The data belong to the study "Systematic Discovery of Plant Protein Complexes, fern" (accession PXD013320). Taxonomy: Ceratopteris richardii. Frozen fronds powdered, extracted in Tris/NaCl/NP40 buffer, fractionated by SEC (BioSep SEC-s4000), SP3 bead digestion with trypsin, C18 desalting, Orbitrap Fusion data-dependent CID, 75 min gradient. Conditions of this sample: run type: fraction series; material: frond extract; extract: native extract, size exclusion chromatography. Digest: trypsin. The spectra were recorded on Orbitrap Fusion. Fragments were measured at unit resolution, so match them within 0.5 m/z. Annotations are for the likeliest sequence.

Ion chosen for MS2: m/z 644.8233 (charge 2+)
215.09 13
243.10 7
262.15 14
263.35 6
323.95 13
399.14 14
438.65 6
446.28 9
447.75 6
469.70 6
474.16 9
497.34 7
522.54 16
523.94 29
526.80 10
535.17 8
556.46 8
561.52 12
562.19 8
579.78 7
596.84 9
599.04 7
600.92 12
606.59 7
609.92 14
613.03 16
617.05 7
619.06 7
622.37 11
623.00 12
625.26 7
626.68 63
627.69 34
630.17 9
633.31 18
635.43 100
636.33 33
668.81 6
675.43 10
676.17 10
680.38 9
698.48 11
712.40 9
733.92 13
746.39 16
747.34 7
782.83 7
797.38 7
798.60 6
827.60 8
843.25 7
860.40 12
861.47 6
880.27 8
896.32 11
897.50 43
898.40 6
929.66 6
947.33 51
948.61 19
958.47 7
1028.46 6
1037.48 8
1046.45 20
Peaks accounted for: 262.15 [y2], 446.28 [y4], 675.43 [y6], 746.39 [y7], 860.40 [y8], 947.33 [y9], 474.16 [y9^2], 1046.45 [y10], 523.94 [y10^2], 243.10 [b2], 1028.46 [y10-H2O], 896.32 [b9-H2O], 215.09 [a2], 635.43 [p-H2O^2], 747.34 [y7 iso1], 861.47 [y8 iso1]
Best hit: ELVSNANDALDK
Estimated probability: 0.99
PTMs: none | Monoisotopic mass: 1287.6307 Da | Precursor mass error: +1.1 ppm | Intensity explained: 35% | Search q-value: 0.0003 | Protein match: Heat shock protein 90 (KP509_27G012500, A0A8T2RFG8) | Residues: 165-176 | Protein's organism: Ceratopteris richardii | Measured neutral mass: 1287.632 Da